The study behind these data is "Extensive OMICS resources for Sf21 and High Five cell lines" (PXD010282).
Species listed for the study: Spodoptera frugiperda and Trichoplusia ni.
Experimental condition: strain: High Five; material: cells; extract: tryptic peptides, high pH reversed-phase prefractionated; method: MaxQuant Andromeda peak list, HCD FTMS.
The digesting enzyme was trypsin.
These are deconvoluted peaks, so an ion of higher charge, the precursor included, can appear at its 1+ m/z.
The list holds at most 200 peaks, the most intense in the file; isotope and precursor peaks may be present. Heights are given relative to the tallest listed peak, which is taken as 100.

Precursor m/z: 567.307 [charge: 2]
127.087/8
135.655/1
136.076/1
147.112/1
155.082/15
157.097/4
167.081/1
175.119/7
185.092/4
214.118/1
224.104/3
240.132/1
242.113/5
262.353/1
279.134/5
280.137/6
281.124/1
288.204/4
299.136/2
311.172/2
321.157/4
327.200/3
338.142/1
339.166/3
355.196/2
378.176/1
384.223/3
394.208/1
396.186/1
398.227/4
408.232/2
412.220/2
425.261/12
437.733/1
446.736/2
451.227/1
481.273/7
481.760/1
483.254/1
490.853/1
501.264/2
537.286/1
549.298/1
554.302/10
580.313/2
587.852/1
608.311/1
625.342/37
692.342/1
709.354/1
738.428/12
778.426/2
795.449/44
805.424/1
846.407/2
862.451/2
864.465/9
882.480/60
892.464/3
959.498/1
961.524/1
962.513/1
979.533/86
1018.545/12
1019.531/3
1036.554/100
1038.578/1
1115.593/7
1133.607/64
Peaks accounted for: {"175.12": "y1", "288.20": "y2", "425.26": "y3", "554.30": "y4", "625.34": "y5", "738.43": "y6", "795.45": "y7", "398.23": "y7++", "882.48": "y8", "979.53": "y9", "1036.55": "y10", "155.08": "b2", "339.17": "b4", "396.19": "b5", "580.31": "b7", "709.35": "b8", "846.41": "b9", "959.50": "b10", "408.23": "y3-NH3", "537.29": "y4-NH3", "608.31": "y5-NH3", "778.43": "y7-NH3", "864.47": "y8-H2O", "961.52": "y9-H2O", "962.51": "y9-NH3", "481.27": "y9-H2O++", "481.76": "y9-NH3++", "1018.55": "y10-H2O", "1019.53": "y10-NH3", "321.16": "b4-H2O", "378.18": "b5-H2O", "127.09": "a2", "311.17": "a4", "1133.61": "p", "157.10": "int PS-CO", "167.08": "int PS-H2O", "185.09": "int PS", "224.10": "int GPS-H2O", "242.11": "int GPS", "299.14": "int GPSG", "355.20": "int PSGL", "451.23": "int LAEH"}
Plausible peptides:
1) PGPSGLAEHLR (very high, 99%)
Mods: none
Chemical formula: C49H80N16O15
Calculated monoisotopic mass: 1132.5989 Da
Matched intensity: 92%
Cleavages seen: 10 of 10
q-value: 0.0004
Protein's organism: Trichoplusia ni
Precursor neutral mass: 1132.599 Da